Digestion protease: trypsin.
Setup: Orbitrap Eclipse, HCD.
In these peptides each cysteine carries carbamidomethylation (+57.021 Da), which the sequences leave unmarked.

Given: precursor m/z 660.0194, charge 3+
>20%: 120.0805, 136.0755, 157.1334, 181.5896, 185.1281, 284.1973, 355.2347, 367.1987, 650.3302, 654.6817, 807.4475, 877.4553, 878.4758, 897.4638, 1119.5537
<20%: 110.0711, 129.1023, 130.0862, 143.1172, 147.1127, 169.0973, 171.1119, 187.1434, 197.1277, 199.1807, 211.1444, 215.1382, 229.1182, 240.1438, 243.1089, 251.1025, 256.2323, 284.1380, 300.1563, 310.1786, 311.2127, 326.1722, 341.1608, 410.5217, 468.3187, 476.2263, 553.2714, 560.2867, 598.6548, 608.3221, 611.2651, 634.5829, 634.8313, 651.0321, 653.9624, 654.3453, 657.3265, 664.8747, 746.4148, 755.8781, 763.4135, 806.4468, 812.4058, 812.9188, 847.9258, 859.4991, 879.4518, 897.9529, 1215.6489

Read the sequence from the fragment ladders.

For precursor m/z 660.0194 and charge 3+: neutral mass 1977.036 Da.

Reading the y ions from the C-terminus, with water plus a proton (19.018) as the start:
y1 147.1127: +128.0949 = K
y2 310.1786: +163.0659 = Y
y3 367.1987: +57.0201 = G
y4 553.2714: +186.0727 = W
y5 650.3302: +97.0588 = P
y6 763.4135: +113.0833 = L/I
y7 877.4553: +114.0418 = N
y9 1119.5537: +242.0984 = a gap, perhaps N + Q
End of the y ladder to MH+: 858.49 = an unresolved gap

We read the b series from the N-terminus, starting from a proton (1.007):
b2 185.1281: +184.1208 = a gap, perhaps A + L/I
b3 284.1973: +99.0692 = V
b4 355.2347: +71.0374 = A
b5 468.3187: +113.0840 = L/I
b7 746.4148: +278.0961 = a gap, perhaps D + Y, or F + M
b8 859.4991: +113.0843 = L/I
b ion 1215.6489: +356.1498 = an unresolved gap

Putting the steps together: (184.1208 Da)VAL(278.0961 Da)L(242.0984 Da)NLPWGYK. This is not a full sequence. Leu and Ile weigh the same, so both are written L.

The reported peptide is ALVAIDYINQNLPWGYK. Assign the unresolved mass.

AL weighs 184.121, for the gap of 184.1208.
DY weighs 278.090, for the gap of 278.0961.
NQ weighs 242.102, for the gap of 242.0984.
Calculated mass 1977.036 Da; observed 1977.036 Da.

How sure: 99%
Fragment annotation: 650.3302 -> y5, 157.1334 -> a2, 136.0755 -> imm Y, 185.1281 -> b2, 284.1973 -> b3, 877.4553 -> y7, 367.1987 -> y3, 355.2347 -> b4, 897.4638 -> y15++, 1119.5537 -> y9, 763.4135 -> y6, 147.1127 -> y1, 468.3187 -> b5, 129.1023 -> y1-H2O, 746.4148 -> b7, 300.1563 -> AID internal, 847.9258 -> y14++, 812.4058 -> y13++, 171.1119 -> VA internal, 243.1089 -> NQ internal, 341.1608 -> PWG internal, 284.1380 -> PW internal, 310.1786 -> y2, 755.8781 -> y12++, 229.1182 -> ID internal, 560.2867 -> y9++, 859.4991 -> b8, 608.3221 -> y10-NH3++, 654.3453 -> p-NH3+++, 130.0862 -> y1-NH3, 1215.6489 -> b11, 143.1172 -> VA-CO internal, 211.1444 -> LP internal, 553.2714 -> y4